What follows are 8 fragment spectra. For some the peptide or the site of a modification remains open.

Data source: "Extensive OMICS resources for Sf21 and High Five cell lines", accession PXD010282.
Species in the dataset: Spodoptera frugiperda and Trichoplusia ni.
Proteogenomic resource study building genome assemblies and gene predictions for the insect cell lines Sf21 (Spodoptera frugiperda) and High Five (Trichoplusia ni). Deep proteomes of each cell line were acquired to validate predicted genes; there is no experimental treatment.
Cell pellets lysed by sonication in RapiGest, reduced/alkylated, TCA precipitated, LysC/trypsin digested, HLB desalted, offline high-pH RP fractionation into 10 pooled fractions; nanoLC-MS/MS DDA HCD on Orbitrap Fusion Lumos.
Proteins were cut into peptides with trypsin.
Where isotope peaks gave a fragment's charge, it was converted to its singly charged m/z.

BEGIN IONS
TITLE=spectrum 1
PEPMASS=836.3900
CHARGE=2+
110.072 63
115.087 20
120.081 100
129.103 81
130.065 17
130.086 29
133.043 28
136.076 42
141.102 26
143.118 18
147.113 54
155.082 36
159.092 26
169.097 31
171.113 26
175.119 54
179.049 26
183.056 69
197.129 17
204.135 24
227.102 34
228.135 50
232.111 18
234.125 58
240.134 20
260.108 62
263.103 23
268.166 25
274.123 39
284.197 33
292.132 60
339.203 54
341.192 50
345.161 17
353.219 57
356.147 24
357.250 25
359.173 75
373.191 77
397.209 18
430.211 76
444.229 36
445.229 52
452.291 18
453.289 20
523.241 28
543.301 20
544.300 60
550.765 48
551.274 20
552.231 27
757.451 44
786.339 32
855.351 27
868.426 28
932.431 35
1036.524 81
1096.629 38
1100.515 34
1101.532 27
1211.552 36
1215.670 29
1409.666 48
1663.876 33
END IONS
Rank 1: no confident match

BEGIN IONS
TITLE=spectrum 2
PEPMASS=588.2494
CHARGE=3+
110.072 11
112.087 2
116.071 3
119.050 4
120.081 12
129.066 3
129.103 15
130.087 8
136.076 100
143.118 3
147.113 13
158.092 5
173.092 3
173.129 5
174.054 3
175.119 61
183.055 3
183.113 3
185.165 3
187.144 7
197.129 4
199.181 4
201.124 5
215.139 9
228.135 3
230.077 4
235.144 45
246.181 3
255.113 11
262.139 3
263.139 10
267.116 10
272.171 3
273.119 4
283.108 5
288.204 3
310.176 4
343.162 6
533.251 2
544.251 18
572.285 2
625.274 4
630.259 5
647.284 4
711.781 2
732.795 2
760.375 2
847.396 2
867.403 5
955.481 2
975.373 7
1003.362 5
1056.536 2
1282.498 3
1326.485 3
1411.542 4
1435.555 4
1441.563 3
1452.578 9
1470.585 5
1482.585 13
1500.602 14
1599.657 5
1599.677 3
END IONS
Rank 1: YVAEQASSELNGWDR plus a calcium ion in place of two protons (+37.947 Da), site not determined
Reliability: 0.40
Ions assigned:
112.087 → immonium R-17
136.076 → immonium Y
158.092 → y(1)-17
175.119 → y(1)
228.135 → internal-LN
235.144 → a(2)
263.139 → b(2)
273.119 → y(2)-17
533.251 → y(4)
630.259 → y(5)-17
647.284 → y(5)
760.375 → y(6)
975.373 → a(9)
1003.362 → b(9)
1282.498 → y(11)-18
1411.542 → y(12)-18
1482.585 → y(13)-18
1500.602 → y(13)
1599.677 → y(14)

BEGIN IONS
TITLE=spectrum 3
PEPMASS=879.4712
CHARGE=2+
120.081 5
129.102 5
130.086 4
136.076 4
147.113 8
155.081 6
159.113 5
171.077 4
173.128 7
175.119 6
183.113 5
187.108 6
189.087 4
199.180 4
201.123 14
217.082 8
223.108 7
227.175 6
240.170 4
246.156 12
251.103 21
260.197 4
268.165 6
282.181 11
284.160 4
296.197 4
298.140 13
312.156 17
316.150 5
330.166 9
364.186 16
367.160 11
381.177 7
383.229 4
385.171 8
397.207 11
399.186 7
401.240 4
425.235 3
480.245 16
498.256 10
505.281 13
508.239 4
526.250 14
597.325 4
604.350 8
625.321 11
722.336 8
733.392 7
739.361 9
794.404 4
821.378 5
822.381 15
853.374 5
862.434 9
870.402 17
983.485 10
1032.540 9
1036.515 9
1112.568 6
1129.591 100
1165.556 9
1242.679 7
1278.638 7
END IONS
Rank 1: LSVN[+0.9840]TIPGIEEVNMIK
Reliability: 0.95
Calculated mass: 1756.9281 Da
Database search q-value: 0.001
Order not fixed by the main ion series: L1-S2, V3-T5, G8-I9, N13-M14
Ions assigned:
129.102 → y(1)-18
130.086 → y(1)-17
147.113 → y(1)
173.128 → a(2)
183.113 → b(2)-18
201.123 → b(2)
260.197 → y(2)
268.165 → internal-IPG
282.181 → b(3)-18
298.140 → internal-VN[+0.9840]T-18
312.156 → internal-N[+0.9840]TI-18
316.150 → internal-VN[+0.9840]T
330.166 → internal-N[+0.9840]TI
397.207 → b(4)-18
498.256 → b(5)-18
505.281 → y(4)
526.250 → internal-PGIEE
604.350 → y(5)
625.321 → internal-PGIEEV
733.392 → y(6)
862.434 → y(7)
1032.540 → y(9)
1112.568 → y(10)-17
1129.591 → y(10)
1242.679 → y(11)

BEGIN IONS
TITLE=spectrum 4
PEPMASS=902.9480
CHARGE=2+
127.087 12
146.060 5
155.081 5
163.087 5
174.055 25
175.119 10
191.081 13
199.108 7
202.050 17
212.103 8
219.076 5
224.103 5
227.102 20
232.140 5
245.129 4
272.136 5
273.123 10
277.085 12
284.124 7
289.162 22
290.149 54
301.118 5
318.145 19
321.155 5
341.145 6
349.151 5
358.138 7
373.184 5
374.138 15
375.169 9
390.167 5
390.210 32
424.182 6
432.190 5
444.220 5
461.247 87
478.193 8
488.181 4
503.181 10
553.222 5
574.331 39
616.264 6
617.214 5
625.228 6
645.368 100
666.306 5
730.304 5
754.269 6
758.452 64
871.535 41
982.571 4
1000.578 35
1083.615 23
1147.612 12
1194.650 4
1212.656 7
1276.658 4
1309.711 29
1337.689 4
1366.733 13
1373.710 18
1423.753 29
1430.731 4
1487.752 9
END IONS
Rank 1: W[+31.9898]VGGPEM[+15.9949]ELIAIATGGR
Reliability: 0.90
Calculated mass: 1803.8825 Da
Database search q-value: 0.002
Order not fixed by the main ion series: W1-V2
Ions assigned:
127.087 → internal-GP-28
155.081 → internal-GP
175.119 → y(1)
191.081 → a(1)
199.108 → internal-PE-28
212.103 → internal-GGP
227.102 → internal-PE
232.140 → y(2)
272.136 → y(3)-17
277.085 → internal-EM[+15.9949]
284.124 → internal-GPE
289.162 → y(3)
290.149 → a(2)
318.145 → b(2)
341.145 → internal-GGPE
373.184 → y(4)-17
374.138 → internal-PEM[+15.9949]
375.169 → b(3)
390.167 → internal-M[+15.9949]EL
390.210 → y(4)
432.190 → b(4)
444.220 → y(5)-17
461.247 → y(5)
503.181 → internal-PEM[+15.9949]E
574.331 → y(6)
616.264 → internal-PEM[+15.9949]EL
645.368 → y(7)
758.452 → y(8)
871.535 → y(9)
982.571 → y(10)-18
1000.578 → y(10)
1083.615 → y(11)-64
1147.612 → y(11)
1212.656 → y(12)-64
1276.658 → y(12)
1309.711 → y(13)-64
1366.733 → y(14)-64
1373.710 → y(13)
1423.753 → y(15)-64
1430.731 → y(14)
1487.752 → y(15)

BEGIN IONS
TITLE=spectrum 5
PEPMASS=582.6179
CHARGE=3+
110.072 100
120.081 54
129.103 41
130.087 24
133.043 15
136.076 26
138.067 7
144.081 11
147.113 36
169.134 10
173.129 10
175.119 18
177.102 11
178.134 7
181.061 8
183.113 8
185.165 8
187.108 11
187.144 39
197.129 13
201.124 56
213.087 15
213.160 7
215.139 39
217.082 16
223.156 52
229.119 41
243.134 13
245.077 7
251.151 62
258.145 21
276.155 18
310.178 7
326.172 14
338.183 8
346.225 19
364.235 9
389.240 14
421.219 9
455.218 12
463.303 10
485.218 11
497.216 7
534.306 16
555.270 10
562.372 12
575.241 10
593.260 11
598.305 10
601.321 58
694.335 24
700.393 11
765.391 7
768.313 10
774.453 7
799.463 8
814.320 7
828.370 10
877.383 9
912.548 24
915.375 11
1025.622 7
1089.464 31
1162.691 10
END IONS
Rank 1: VELTITPDFHW[+15.9949]DEK
Reliability: 0.40
Ions assigned:
110.072 → immonium H
120.081 → immonium F
129.103 → y(1)-18
130.087 → y(1)-17
147.113 → y(1)
201.124 → a(2)
229.119 → b(2)
258.145 → y(2)-18
276.155 → y(2)
497.216 → internal-PDFH
575.241 → y(4)-18
593.260 → y(4)
814.320 → internal-PDFHW[+15.9949]D
877.383 → y(6)
1089.464 → y(8)

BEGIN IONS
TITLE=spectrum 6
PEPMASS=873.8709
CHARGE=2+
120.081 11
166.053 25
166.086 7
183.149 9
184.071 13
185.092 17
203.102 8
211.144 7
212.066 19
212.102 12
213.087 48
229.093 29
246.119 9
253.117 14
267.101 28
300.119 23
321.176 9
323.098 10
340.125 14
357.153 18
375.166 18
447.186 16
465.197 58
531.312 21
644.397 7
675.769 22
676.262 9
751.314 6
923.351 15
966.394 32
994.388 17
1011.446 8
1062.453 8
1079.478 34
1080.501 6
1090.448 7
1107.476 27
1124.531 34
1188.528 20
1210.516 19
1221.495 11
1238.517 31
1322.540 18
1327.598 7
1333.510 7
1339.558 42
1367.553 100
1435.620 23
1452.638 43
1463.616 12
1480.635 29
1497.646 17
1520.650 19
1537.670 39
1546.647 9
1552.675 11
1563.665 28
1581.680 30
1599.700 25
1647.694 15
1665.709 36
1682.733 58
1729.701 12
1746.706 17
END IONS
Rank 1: NNQSDIVNAIMELTM[+15.9949] with a calcium ion in place of two protons (+37.947 Da); the site is not settled
Reliability: 0.90
Ions assigned:
166.053 → y(1)
203.102 → y(2)-64
212.066 → b(2)-17
229.093 → b(2)
267.101 → y(2)
340.125 → b(3)-17
357.153 → b(3)
923.351 → b(8)
966.394 → a(9)
994.388 → b(9)
1079.478 → a(10)
1090.448 → b(10)-17
1107.476 → b(10)
1210.516 → a(11)
1221.495 → b(11)-17
1238.517 → b(11)
1339.558 → a(12)
1367.553 → b(12)
1452.638 → a(13)
1463.616 → b(13)-17
1480.635 → b(13)
1563.665 → b(14)-18
1581.680 → b(14)

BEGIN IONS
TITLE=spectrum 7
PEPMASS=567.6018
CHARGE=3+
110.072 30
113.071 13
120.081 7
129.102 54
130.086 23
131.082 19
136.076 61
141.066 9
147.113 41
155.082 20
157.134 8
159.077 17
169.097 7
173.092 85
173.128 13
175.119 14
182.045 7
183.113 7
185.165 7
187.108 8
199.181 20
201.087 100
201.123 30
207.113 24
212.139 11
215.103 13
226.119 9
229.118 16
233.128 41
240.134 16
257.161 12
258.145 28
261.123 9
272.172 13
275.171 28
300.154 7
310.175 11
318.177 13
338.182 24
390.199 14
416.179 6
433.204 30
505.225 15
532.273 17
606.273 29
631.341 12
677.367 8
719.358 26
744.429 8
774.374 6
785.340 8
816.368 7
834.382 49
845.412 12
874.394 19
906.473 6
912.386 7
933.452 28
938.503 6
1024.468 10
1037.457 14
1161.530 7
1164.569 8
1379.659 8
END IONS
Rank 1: GTVDM[+15.9949]QDGHLVVN[+0.9840]GNK
Reliability: 0.95
Calculated mass: 1699.7835 Da
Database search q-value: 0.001
Order not fixed by the main ion series: G1-T2, D4-D7, G8-H9
Ions assigned:
110.072 → immonium H
129.102 → y(1)-18
130.086 → y(1)-17
131.082 → y(2)^2
141.066 → b(2)-18
147.113 → y(1)
159.077 → b(2)
240.134 → b(3)-18
258.145 → b(3)
318.177 → y(3)
416.179 → y(4)-17
433.204 → y(4)
532.273 → y(5)
631.341 → y(6)
744.429 → y(7)
938.503 → y(9)
1164.569 → y(11)-17
1379.659 → y(13)-64

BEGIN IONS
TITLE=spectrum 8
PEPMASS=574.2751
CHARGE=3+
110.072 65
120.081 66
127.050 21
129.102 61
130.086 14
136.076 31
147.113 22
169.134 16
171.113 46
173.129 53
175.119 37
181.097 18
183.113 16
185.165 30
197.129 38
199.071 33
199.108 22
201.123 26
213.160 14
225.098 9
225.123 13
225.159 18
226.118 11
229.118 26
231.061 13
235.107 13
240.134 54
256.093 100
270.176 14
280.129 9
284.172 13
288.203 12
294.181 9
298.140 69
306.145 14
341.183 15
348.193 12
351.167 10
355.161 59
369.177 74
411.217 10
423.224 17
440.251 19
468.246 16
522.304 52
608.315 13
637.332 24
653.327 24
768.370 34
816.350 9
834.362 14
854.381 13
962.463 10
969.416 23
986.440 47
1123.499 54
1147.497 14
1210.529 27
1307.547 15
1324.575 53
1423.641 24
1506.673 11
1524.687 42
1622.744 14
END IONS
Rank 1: VPTVNSHW[+31.9898]MDSFIR
Reliability: 0.90
Calculated mass: 1719.8039 Da
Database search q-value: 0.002
Order not fixed by the main ion series: V1-P2, S11-F12
Ions assigned:
110.072 → immonium H
120.081 → immonium F
169.134 → a(2)
175.119 → y(1)
197.129 → b(2)
288.203 → y(2)
348.193 → internal-SFI
522.304 → y(4)
637.332 → y(5)
768.370 → y(6)
969.416 → y(7)-17
986.440 → y(7)
1123.499 → y(8)
1210.529 → y(9)
1307.547 → y(10)-17
1324.575 → y(10)
1423.641 → y(11)
1506.673 → y(12)-18
1524.687 → y(12)